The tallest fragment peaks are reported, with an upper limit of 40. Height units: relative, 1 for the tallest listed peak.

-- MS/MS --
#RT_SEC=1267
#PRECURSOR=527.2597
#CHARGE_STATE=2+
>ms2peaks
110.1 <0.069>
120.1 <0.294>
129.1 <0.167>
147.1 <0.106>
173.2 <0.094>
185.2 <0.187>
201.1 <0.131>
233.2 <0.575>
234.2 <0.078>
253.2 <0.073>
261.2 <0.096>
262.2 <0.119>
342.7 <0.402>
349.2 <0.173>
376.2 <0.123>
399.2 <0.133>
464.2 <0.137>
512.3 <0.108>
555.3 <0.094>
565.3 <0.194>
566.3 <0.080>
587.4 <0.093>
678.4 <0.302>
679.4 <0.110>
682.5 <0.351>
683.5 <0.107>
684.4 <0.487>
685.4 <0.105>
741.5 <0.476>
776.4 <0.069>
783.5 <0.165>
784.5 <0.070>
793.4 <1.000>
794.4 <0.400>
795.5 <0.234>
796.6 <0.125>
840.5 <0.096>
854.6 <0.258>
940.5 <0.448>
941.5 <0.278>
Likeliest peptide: IFDITDSDK (high)
Modifications: none
Calculated mass: 1052.5026 Da
Bond coverage: 8 of 8
From protein: Histidine--tRNA ligase (Nmar_0236, A9A304)
Taxon: Nitrosopumilus maritimus
Explained peaks: y1+ at 147.1 | y2+ at 262.2 | y3+ at 349.2 | y4+ at 464.2 | y5+ at 565.3 | y6+ at 678.4 | y7+ at 793.4 | y8+ at 940.5 | b2+ at 261.2 | b3+ at 376.2 | y1-H2O+ at 129.1 | y7-NH3+ at 776.4 | a2+ at 233.2 | Imm-F at 120.1 | y5+ M+1 at 566.3 | y6+ M+1 at 679.4 | y7+ M+1 at 794.4 | y8+ M+1 at 941.5

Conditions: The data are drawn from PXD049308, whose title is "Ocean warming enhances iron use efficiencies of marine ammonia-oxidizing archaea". The sample was obtained from Nitrosopumilus maritimus SCM1. Digested with trypsin. Mass spectrometer: Orbitrap Fusion. Fragments were measured at unit resolution, so match them within 0.5 m/z.